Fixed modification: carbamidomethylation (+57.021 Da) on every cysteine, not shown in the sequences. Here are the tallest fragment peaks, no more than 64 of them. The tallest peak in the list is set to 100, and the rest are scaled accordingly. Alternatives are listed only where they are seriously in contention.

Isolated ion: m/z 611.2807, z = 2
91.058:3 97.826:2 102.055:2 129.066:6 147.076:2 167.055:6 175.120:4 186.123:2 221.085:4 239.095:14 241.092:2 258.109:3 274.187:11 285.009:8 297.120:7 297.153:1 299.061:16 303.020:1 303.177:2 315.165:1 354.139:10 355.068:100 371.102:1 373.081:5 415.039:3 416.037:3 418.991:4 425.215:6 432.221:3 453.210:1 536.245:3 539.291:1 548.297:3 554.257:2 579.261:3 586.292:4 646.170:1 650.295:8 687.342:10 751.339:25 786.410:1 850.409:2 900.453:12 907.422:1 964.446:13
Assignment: EQGGVTAM[Oxidation]EQR
Estimated confidence: very high, 99%
Elemental formula: C47H80N16O20S
Calculated mass: 1220.5456 Da
Precursor error: +1.1 ppm
Bonds covered: 9 of 10
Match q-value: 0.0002
Protein match: Phosphoserine aminotransferase (serC, Q9HZ66)
Residues: 257-267
Organism: Pseudomonas aeruginosa
Measured neutral mass: 1220.547 Da
Ion assignments: 751.34: y6 | 964.45: y9 | 900.45: y9-CH4SO | 687.34: y6-CH4SO | 354.14: b4-H2O | 650.30: y5 | 297.12: b3-H2O | 586.29: y5-CH4SO | 175.12: y1 | 432.22: y3 | 579.26: y4 | 258.11: b2 | 850.41: y7 | 102.06: a1 | 303.18: y2 | 554.26: b6-H2O | 907.42: y8 | 453.21: b5-H2O | 786.41: y7-CH4SO | 315.17: int(GGVT)

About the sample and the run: The sample was sourced from Pseudomonas aeruginosa BWHPSA046. Lysate (1 mg/mL) incubated with CyC32yne 200 µM or DMSO overnight; click reaction with desthiobiotin-PEG3-azide; acetone precipitation; streptavidin enrichment; in-gel trypsin digestion; nanoLC-MS/MS on Q Exactive Plus (HCD). The sample: strain: PAO1; material: total cell lysate; extract: streptavidin enrichment of desthiobiotin-clicked proteins. Digested with trypsin. Recorded on Q Exactive Plus. The software merged each recognised isotope cluster into one peak at charge 1.